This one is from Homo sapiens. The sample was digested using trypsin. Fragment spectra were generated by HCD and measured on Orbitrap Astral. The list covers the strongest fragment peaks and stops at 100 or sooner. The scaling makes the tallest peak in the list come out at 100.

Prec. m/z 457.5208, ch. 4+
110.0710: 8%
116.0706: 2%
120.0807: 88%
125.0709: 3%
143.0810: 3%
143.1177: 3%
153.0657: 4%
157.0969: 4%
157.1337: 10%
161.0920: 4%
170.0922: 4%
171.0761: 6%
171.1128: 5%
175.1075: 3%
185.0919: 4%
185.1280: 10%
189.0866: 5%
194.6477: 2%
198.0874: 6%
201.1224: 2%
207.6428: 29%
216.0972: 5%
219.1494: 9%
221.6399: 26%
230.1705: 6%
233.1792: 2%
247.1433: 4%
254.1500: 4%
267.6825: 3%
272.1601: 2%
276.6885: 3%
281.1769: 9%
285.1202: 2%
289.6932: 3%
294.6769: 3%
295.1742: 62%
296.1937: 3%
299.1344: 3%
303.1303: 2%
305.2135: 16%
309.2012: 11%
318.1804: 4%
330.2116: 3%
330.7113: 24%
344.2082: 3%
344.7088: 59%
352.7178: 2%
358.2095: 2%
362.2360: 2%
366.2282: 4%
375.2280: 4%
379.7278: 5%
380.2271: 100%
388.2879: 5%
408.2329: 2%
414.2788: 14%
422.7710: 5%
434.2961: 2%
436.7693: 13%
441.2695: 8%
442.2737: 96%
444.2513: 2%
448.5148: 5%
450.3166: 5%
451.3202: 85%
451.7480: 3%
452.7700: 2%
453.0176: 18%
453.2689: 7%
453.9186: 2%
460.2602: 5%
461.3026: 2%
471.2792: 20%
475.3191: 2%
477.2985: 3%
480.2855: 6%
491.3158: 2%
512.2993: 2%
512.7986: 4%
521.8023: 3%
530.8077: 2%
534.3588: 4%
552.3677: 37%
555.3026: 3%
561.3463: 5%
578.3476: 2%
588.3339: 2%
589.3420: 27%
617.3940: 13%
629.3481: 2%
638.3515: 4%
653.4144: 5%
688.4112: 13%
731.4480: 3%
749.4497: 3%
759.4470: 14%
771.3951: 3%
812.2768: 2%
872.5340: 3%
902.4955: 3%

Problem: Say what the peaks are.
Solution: 380.2271 b4^2, 442.2737 b1, 120.0807 Imm-F, 451.3202 y1, 295.1742 b2^2, 344.7088 b3^2, 552.3677 y2, 589.3420 b2, 221.6399 b1^2, 471.2792 b6-H2O^2, 453.0176 precursor-H2O^4, 305.2135 tag ion, 414.2788 a1, 759.4470 b4, 436.7693 b5^2, 688.4112 b3, 157.1337 int(AL-CO), 185.1280 int(AL), 219.1494 int(FV-CO), 110.0710 Imm-H, 453.2689 precursor-NH3^4, 198.0874 int(TN-H2O), 171.0761 int(ST-H2O), 480.2855 b6^2, 189.0866 int(ST), 561.3463 a2, 216.0972 int(TN), 653.4144 y3, 171.1128 int(VA), 375.2280 y4-H2O^2, 247.1433 int(FV), 638.3515 b9^2, 254.1500 int(ALS-H2O), 534.3588 y2-H2O, 318.1804 int(FVA), 161.0920 int(ST-CO), 276.6885 y2^2, 872.5340 b5, 267.6825 y2-H2O^2, 749.4497 y4-H2O, 521.8023 b7-H2O^2, 143.1177 int(VA-CO), 731.4480 a4, 303.1303 int(STN), 201.1224 int(LS), 285.1202 int(STN-H2O), 272.1601 int(ALS), 629.3481 b9-H2O^2, 434.2961 y1-NH3, 530.8077 b7^2

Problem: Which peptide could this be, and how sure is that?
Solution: [TMTpro]-HFVALSTNTTK[TMTpro]
Match confidence: firm

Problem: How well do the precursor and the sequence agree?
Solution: Compared with the calculated m/z (457.5210), the error amounts to -0.3 ppm.

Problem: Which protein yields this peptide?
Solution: Glucose-6-phosphate isomerase (GPI, P06744), residues 242 to 252.

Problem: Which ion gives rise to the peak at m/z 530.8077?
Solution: The annotation at m/z 530.8077 is b7^2, which stands for the first 7 residues (HFVALST), charge 2+.

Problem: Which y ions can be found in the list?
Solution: y1, y2 and y3.